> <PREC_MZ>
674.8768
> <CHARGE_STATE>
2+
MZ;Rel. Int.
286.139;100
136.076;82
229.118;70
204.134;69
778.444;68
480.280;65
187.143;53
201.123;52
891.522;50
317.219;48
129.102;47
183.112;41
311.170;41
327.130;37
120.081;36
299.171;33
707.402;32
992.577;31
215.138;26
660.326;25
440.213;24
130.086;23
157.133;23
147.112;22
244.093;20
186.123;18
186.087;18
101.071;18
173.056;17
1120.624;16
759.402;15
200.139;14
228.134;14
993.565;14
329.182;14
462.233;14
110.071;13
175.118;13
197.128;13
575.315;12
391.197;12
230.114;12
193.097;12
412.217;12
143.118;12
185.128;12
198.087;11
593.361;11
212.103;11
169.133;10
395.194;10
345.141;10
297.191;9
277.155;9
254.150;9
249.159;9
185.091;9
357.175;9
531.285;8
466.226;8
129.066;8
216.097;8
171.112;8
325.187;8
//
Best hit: LDGATLANIYLGK
Posterior probability: 99%
Bond coverage: 11 of 12; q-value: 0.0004; Order not shown by the fragments: L1-D2
Fragment assignments: 286.139 [b(3)]; 136.076 [immonium Y]; 229.118 [b(2)]; 204.134 [y(2)]; 778.444 [y(7)]; 480.280 [y(4)]; 187.143 [int TL-CO]; 201.123 [a(2)]; 891.522 [y(8)]; 317.219 [y(3)]; 129.102 [y(1)-H2O]; 299.171 [int LAN]; 707.402 [y(6)]; 992.577 [y(9)]; 215.138 [int TL]; 440.213 [b(5)-H2O]; 130.086 [y(1)-NH3]; 157.133 [int LA-CO]; 147.112 [y(1)]; 244.093 [int DGA]; 186.123 [y(2)-H2O]; 186.087 [int AN]; 101.071 [int GA-CO]; 173.056 [int DG]; 1120.624 [y(11)]; 200.139 [int NI-CO]; 228.134 [int NI]; 329.182 [a(4)]; 462.233 [int ANIY]; 197.128 [int TL-H2O]; 391.197 [int NIY]; 230.114 [int GAT]; 143.118 [int LG-CO]; 185.128 [int LA]; 593.361 [y(5)]; 212.103 [int GAT-H2O]; 345.141 [int DGAT]; 277.155 [int IY]; 249.159 [int IY-CO]; 357.175 [b(4)]; 129.066 [int GA]; 171.112 [int LG]

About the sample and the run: Protein cleavage by trypsin. Instrument = Q Exactive. Charge deconvolution was applied to those fragments whose charge was readable.